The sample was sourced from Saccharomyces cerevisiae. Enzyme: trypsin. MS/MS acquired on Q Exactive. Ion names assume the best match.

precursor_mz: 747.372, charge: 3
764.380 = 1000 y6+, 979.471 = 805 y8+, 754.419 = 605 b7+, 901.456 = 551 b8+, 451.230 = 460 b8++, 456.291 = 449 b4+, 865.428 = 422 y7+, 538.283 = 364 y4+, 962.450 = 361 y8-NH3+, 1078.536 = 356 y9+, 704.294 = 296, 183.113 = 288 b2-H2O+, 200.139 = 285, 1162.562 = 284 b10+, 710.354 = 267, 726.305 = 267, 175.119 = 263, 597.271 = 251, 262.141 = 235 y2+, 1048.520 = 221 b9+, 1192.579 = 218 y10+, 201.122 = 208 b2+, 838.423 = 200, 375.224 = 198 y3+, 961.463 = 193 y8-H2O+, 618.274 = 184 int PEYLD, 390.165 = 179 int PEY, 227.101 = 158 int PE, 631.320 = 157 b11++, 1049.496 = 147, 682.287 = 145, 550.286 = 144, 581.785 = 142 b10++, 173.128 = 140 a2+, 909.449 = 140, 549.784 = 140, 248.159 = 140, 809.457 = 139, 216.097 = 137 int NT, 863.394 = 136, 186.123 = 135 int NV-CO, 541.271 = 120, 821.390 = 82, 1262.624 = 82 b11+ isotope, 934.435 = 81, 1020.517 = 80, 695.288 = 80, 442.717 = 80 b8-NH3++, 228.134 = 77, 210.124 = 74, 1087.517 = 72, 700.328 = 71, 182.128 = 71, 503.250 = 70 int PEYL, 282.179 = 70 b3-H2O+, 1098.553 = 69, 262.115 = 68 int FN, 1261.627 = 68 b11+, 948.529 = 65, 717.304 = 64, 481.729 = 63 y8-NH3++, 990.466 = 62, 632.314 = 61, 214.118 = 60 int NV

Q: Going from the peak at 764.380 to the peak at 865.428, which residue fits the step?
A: The gap is 101.048, which matches threonine (T), residue mass 101.048.

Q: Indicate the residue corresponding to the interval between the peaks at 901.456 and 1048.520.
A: For a gap of 147.064, the match is phenylalanine (F), with residue mass 147.068.

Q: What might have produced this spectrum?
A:
1. LSVRPSNM[Oxidation]FNVNTPEYLDK - 99%

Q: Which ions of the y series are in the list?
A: y2, y3, y4, y6, y7, y8, y9 and y10.

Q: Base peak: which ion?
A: The peak at m/z 764.380 is y6+: the last 6 residues (PEYLDK), charge 1+.